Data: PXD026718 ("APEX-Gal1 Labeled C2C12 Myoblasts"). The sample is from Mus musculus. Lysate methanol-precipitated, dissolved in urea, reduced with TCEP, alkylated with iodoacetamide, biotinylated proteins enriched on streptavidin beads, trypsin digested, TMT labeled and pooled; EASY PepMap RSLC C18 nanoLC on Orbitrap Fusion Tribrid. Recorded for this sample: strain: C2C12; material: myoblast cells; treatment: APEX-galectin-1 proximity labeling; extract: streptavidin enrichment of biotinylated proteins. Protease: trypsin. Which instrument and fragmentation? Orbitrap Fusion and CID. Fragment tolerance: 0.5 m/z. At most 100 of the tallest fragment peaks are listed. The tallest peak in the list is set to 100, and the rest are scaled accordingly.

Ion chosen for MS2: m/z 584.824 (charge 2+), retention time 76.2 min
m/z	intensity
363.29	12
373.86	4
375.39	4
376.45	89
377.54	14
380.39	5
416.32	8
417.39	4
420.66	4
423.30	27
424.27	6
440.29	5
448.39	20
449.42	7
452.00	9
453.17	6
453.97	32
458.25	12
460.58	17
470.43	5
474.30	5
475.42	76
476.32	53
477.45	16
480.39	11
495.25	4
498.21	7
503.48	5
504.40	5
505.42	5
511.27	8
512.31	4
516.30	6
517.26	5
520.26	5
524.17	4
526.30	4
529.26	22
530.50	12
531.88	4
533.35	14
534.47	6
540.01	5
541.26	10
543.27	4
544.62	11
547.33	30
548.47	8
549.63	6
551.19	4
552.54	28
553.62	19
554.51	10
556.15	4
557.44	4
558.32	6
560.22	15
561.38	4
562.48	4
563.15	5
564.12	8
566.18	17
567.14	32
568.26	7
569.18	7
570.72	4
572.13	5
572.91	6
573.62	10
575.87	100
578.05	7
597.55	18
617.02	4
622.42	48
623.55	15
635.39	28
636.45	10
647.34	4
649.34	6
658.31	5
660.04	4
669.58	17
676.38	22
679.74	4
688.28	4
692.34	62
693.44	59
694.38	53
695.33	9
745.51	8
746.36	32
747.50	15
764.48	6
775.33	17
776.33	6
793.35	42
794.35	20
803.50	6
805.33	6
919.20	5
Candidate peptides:
1) SSETAAFVK[TMT6plex]: 99%
Modified residues: a TMT 6/10/11-plex tag on K9; Calculated mass: 1167.6338 Da; Bond coverage: 4 of 8; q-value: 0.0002; Taxon: Mus musculus; Measured neutral mass: 1167.633 Da; Order not fixed by the main ion series: S1-T4
Annotated peaks: precursor-H2O++ 575.87; y1+ 376.45; y2+ 475.42; y3+ 622.42; b8+ 793.35; b6+ 547.33; b6-H2O+ 529.26; b7-H2O+ 676.38; b8+ M+1 794.35; y3+ M+1 623.55; y1+ M+1 377.54; b5-H2O+ or y2-NH3+ 458.25; b6+ M+1 548.47; y5+ 764.48